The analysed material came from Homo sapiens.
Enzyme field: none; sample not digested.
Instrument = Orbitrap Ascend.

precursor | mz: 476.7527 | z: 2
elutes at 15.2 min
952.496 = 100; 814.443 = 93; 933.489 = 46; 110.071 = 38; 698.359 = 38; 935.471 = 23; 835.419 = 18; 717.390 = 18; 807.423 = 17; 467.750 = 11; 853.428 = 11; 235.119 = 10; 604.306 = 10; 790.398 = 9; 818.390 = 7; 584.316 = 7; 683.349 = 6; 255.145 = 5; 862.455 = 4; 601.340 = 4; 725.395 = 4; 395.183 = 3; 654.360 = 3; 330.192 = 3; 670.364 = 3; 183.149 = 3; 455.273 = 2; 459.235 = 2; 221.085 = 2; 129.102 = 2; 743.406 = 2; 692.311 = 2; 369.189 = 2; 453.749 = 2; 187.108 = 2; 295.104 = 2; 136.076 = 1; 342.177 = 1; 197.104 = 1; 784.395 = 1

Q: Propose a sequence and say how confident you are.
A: GRAAVENHV
Reliability: confident

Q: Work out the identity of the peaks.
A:
ion	m/z
p	952.496
imm(H)	110.071
b7	698.359
b8	835.419
a8	807.423
p-H2O++	467.750
b8-NH3	818.390
b6	584.316
y2	255.145
a7	670.364
b5	455.273
y3	369.189
b2-NH3	197.104
Another precursor seems to contribute: HPLSRAEAA (2+, m/z 476.25): b2 235.119, y6 604.306, y7 717.390, y8 814.443, b8 862.455